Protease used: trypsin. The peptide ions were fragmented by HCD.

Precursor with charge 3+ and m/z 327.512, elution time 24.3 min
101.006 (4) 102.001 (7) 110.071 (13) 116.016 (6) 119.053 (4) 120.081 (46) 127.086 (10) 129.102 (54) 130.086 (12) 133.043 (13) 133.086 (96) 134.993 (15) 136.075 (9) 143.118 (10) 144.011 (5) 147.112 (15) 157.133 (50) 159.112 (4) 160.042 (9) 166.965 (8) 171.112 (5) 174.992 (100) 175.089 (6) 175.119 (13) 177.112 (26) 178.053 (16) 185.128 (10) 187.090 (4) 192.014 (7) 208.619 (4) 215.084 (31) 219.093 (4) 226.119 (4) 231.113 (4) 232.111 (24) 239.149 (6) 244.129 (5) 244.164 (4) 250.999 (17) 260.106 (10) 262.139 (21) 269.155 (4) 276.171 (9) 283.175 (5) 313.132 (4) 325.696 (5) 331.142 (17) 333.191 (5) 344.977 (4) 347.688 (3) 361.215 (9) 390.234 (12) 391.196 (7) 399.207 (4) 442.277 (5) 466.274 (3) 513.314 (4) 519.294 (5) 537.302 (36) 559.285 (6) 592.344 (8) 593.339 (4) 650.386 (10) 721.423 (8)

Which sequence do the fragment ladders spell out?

The precursor at m/z 327.512 with charge 3+ has a neutral mass of 979.514 Da.

The y series is read from the C-terminus and starts from water plus a proton (19.018):
y1 147.112: +128.094 = K
y2 262.139: +115.027 = D
y3 390.234: +128.095 = K
y4 537.302: +147.068 = F
y5 650.386: +113.084 = L/I
y6 721.423: +71.037 = A
Delta (MH+ - last y): 259.10 = tentatively C(+57.02) + V, or M + Q, order unknown

The b series goes from the N-terminus, and its starting value is a proton (1.007):
b2 260.106: +259.099 = tentatively C(+57.02) + V, or M + Q, order unknown
b3 331.142: +71.036 = A

Sequence with mass gaps: (259.099 Da)ALFKDK. L = Leu or Ile.

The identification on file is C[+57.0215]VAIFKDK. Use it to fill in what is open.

C[+57.0215]V accounts for the 259.099 gap (calc. 259.099).
The whole peptide comes to 979.516 Da, against 979.514 measured.

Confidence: 0.99
Identified fragments: immonium F (120.08), y1-H2O (129.10), y1-NH3 (130.09), a1 (133.04), y1 (147.11), a2 (232.11), y2-H2O (244.13), b2 (260.11), y2 (262.14), y4 2+ (269.16), b3-H2O (313.13), y5 2+ (325.70), b3 (331.14), y6 2+ (361.22), y3 (390.23), FKD internal (391.20), y4-H2O (519.29), y4 (537.30), y5 (650.39), y6 (721.42)